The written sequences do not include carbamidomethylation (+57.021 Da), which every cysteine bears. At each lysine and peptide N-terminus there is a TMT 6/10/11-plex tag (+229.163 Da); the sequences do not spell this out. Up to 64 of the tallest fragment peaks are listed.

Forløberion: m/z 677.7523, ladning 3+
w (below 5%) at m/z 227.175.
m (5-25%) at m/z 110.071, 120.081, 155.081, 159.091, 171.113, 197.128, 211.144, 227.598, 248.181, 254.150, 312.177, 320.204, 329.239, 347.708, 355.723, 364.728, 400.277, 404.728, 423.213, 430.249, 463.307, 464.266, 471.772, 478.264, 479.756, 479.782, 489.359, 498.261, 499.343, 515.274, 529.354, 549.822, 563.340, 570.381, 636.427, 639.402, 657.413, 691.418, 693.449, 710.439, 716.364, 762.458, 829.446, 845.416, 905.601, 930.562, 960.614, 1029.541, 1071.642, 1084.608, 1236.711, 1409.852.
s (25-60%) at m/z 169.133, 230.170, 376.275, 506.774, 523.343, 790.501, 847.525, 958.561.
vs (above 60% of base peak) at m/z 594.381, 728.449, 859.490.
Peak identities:
120.08	imm(F)
155.08	int(GP)
169.13	int(PV-CO)
171.11	int(AV)
197.13	int(PV)
227.18	int(LL)
230.17	intact tag
254.15	int(GPV)
329.24	b1
376.28	y1
400.28	b2
499.34	b3
523.34	y2
570.38	b4
594.38	y3
639.40	b5-H2O
657.41	b5
693.45	y4
710.44	b6-H2O
728.45	b6
790.50	y5
847.53	y6
859.49	b7
930.56	a8
958.56	b8
960.61	y7
1071.64	b9
Best hit: VAVASAMVLLGPVAFK
Chance of being right: 99%
Modified residues: only the fixed ones
Formula: C90[13C]8H165N19[15N]2O22S
Precursor error: -0.8 ppm
Bonds covered: 15 of 15
Protein match: Molybdenum cofactor biosynthesis protein 1 (Mocs1, Q5RKZ7)
Residues: 505-520
Organism: Mus musculus
Stretches of unproven order: none

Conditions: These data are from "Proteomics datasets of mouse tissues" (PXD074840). This sample is of Mus musculus origin. Recorded for this sample: strain: C57BL/6N; sex: male and female mixed in TMT set. Peptides were produced with trypsin as the protease. MS instrument: Orbitrap Exploris 240 | fragmentation: HCD.